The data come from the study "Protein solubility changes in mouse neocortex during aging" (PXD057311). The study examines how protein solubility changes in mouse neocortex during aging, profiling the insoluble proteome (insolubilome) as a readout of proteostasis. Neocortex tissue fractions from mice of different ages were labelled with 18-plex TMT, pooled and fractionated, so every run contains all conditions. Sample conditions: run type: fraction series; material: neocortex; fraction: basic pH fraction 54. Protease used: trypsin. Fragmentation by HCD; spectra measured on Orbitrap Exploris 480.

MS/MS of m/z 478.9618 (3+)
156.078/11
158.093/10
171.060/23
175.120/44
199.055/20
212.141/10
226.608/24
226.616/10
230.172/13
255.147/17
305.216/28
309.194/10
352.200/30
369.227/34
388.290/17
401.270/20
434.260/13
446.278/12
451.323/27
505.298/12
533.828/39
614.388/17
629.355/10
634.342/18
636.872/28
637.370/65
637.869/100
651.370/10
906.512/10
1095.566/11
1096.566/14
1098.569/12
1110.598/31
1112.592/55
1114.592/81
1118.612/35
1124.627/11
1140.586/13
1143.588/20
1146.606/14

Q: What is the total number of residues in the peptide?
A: It has 7 residues.

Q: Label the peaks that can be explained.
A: 175.120 y1+, 369.227 y3+, 401.270 y4++, 434.260 b1+, 505.298 b2+, 634.342 b3+, 533.828 b4++, 158.093 y1-NH3+, 255.147 y2-NH3+, 352.200 y3-NH3+, 305.216 cleaved tag

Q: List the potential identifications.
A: [TMTpro]-EAEK[TMTpro]PPR
Probability correct: 0.99

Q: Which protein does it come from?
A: SH3 and multiple ankyrin repeat domains protein 3 (Shank3, Q4ACU6), residues 1177 to 1183.